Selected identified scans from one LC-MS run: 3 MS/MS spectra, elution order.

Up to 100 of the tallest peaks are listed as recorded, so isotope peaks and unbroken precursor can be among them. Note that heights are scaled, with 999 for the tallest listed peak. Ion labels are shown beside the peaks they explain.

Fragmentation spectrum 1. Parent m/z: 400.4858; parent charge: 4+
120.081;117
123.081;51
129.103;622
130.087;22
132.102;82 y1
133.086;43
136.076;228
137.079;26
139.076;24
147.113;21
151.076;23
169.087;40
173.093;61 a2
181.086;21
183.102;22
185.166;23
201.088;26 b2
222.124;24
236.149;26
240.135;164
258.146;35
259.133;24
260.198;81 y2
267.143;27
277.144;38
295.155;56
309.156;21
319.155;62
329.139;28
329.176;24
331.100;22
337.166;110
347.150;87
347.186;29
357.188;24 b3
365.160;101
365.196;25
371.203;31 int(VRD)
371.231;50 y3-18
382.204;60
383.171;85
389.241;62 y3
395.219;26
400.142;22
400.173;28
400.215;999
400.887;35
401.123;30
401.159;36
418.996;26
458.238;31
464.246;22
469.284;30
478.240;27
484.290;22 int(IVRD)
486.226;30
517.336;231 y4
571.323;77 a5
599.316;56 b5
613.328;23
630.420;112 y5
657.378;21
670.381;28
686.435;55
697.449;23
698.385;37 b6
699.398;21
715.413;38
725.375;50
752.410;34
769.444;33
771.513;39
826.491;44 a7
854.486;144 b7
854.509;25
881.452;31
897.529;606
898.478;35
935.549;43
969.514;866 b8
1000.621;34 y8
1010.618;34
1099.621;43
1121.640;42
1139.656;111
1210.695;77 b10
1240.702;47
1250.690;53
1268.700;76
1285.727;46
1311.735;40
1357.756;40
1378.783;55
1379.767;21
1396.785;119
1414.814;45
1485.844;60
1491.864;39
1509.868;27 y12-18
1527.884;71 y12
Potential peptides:
- AEREIVRDIKEKL - firm, 99%

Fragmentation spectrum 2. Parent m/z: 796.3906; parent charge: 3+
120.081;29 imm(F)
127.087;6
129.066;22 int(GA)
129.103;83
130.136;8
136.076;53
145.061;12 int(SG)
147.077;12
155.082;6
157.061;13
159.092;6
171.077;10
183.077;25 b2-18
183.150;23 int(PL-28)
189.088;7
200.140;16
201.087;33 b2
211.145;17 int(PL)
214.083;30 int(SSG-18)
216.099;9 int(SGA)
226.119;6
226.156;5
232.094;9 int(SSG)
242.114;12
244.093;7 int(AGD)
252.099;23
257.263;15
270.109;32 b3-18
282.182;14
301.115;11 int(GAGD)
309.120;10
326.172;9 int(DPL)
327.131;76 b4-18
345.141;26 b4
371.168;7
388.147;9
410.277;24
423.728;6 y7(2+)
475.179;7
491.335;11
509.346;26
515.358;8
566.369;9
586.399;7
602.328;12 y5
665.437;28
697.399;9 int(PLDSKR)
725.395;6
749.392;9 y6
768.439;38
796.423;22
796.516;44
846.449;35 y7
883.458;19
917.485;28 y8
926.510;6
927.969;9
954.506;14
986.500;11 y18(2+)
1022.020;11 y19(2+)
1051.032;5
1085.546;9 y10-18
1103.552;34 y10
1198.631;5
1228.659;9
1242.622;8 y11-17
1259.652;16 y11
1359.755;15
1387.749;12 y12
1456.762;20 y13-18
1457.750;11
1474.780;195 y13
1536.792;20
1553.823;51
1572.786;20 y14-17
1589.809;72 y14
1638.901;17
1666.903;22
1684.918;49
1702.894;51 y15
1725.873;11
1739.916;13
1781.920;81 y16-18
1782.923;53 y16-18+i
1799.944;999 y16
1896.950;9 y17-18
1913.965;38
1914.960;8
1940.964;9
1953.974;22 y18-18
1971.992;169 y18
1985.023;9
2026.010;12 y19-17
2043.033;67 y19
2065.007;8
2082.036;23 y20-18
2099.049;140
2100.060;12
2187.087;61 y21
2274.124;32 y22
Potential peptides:
- [+42.0106]-ASSGAGDPLDSKRGEAPFAQRID - firm, 99%

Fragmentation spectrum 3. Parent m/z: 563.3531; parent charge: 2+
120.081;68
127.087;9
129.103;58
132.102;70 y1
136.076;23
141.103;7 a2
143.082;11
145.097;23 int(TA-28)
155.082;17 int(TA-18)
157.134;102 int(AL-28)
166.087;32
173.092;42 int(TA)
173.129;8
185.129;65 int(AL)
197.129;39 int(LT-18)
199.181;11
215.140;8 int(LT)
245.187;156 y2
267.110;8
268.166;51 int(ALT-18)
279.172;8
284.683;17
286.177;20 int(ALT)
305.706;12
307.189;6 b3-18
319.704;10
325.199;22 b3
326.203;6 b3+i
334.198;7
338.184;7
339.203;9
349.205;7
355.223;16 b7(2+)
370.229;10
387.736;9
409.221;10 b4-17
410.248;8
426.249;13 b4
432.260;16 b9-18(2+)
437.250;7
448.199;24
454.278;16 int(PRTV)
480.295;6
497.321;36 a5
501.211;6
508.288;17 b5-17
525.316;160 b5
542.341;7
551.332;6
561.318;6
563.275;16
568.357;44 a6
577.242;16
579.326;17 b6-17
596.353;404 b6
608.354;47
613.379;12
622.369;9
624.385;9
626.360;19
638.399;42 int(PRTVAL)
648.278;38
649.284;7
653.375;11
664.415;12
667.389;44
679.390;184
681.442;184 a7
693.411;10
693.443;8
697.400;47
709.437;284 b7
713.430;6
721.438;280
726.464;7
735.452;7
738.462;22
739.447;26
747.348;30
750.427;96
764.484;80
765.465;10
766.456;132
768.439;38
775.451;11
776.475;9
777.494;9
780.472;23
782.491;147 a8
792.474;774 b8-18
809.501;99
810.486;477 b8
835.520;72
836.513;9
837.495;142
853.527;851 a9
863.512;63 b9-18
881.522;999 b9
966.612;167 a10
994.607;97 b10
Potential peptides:
- APRTVALTALL - firm, 98%

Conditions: Biological source: Homo sapiens. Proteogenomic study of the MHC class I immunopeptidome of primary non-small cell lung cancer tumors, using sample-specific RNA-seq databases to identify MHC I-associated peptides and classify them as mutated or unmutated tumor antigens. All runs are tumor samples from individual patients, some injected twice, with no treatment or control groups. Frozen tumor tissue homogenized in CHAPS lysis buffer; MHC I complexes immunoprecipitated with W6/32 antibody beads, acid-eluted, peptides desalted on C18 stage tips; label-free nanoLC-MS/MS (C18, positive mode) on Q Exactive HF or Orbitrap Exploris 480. Conditions of this sample: material: lung tumor tissue; clinical group: non-small cell lung carcinoma; extract: MHC class I immunoprecipitation (W6/32), eluted peptides. Undigested sample; no protease applied.